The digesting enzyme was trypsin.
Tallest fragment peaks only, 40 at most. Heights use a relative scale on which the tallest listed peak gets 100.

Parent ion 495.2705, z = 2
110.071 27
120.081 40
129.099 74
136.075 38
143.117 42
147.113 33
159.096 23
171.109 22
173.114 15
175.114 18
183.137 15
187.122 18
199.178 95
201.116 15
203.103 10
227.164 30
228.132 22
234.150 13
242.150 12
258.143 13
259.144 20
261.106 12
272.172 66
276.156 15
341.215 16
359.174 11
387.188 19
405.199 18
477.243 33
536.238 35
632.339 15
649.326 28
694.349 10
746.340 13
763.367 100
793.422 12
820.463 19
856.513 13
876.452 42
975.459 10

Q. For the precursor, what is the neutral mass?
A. 988.526 Da [(m/z − 1.00728) × 2].

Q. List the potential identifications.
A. LLNLMEEK
Estimated confidence: confident, 99%
Other contenders: none close

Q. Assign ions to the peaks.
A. y(1) = 147.113, a(2) = 199.178, y(2)-H2O = 258.143, y(2) = 276.156, b(3) = 341.215, int NLM = 359.174, y(3)-H2O = 387.188, y(3) = 405.199, y(4) = 536.238, y(5) = 649.326, y(6)-NH3 = 746.340, y(6) = 763.367, y(7) = 876.452

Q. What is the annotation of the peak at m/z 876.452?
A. The peak at m/z 876.452 comes from y(7), that is, the last 7 residues (LNLMEEK), charge 1+.

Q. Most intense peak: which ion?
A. m/z 763.367 corresponds to y(6), i.e. the last 6 residues (NLMEEK), charge 1+.

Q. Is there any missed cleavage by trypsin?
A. None present.